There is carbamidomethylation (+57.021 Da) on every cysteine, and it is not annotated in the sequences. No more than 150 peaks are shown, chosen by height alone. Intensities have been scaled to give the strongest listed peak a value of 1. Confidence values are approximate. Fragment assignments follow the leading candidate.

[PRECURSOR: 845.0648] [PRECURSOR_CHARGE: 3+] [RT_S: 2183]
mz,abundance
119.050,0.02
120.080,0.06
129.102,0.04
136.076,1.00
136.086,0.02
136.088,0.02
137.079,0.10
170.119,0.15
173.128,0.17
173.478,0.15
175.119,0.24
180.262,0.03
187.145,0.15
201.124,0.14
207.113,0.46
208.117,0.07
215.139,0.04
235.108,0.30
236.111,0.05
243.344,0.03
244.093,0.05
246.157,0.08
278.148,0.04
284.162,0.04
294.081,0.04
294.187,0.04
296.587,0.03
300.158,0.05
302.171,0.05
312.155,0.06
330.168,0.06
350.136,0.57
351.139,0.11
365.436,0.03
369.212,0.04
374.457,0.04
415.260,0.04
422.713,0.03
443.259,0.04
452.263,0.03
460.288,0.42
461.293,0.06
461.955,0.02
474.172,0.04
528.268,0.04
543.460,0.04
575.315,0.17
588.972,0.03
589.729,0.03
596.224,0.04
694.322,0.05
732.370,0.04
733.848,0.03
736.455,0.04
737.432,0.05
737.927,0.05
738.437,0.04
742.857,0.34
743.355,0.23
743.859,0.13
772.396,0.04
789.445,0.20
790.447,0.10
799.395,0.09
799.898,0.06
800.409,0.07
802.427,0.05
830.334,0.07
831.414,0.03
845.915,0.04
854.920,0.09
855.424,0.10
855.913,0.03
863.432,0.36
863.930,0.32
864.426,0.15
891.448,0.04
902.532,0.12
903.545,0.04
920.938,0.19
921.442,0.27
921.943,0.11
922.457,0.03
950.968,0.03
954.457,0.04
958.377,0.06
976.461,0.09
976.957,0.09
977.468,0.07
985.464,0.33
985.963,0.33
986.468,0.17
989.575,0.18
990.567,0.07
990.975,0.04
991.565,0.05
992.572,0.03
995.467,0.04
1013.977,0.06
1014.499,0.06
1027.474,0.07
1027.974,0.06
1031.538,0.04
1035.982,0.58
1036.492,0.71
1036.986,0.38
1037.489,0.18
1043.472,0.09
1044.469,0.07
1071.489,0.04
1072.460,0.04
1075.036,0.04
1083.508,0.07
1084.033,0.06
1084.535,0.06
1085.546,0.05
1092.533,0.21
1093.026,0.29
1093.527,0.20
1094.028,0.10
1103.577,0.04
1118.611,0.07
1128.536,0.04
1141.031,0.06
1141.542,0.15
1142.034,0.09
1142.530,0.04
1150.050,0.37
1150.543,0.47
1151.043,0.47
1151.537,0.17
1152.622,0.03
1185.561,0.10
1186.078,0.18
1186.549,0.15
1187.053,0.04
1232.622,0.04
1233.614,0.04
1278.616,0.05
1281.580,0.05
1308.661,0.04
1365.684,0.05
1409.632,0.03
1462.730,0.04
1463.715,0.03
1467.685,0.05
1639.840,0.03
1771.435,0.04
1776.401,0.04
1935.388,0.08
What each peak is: -
Possible sequences: no reliable match

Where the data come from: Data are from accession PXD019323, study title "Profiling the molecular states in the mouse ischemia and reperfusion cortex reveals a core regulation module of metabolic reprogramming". The sample analysed here came from Mus musculus. Proteins were subjected to digestion with trypsin. Peptides were fragmented with HCD and the spectra were recorded on Q Exactive Plus.